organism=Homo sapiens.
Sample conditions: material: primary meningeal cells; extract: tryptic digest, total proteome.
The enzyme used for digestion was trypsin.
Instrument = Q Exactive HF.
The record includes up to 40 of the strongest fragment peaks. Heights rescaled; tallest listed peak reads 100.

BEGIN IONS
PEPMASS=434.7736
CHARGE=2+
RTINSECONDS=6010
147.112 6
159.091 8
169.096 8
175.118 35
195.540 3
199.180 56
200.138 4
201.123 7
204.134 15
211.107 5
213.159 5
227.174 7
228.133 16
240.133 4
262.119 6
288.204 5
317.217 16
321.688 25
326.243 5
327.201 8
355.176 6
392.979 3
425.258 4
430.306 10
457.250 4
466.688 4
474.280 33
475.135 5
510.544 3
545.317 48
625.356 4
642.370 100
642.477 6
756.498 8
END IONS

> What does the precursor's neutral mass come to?
M = (m/z − 1.00728) × 2 = 867.533 Da.

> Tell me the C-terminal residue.
It is arginine (R).

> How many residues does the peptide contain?
Length: 7 residues.

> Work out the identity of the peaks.
175.118 [y1], 288.204 [y2], 474.280 [y3], 545.317 [y4], 642.370 [y5], 321.688 [y5++], 227.174 [b2], 457.250 [y3-NH3], 199.180 [a2], 169.096 [internal PA], 355.176 [internal PAW], 159.091 [immonium W]

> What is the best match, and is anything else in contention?
LLPAWIR
Reliability: 0.99

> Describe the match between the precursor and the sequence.
That is an error of -0.5 ppm, since the calculated m/z is 434.7738.